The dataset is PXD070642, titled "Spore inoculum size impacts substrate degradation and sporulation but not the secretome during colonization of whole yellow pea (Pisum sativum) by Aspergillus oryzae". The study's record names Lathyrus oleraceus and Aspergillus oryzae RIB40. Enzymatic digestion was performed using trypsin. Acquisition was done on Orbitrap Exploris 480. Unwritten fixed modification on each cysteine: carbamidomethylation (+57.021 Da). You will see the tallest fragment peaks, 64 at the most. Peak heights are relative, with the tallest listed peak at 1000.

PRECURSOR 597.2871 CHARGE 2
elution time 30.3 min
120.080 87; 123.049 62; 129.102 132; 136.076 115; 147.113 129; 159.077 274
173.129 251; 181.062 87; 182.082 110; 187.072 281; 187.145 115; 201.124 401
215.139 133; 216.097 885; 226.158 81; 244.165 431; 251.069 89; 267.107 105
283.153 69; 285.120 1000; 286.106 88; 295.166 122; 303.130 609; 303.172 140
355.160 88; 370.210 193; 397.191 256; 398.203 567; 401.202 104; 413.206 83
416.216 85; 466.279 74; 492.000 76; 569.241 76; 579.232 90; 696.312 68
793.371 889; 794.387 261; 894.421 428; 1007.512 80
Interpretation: GEITPEQYEK
ID confidence: high
PTMs: none
Chemical formula: C52H80N12O20
Error: -1.3 ppm
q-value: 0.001
Organism: Aspergillus oryzae
Precursor neutral mass: 1192.560 Da
Fragment matches:
147.113 y1
696.312 y5
793.371 y6
397.191 y6++
894.421 y7
1007.512 y8
187.072 b2
401.202 b4
129.102 y1-H2O
159.077 a2
355.160 internal PEQ
136.076 imm. Y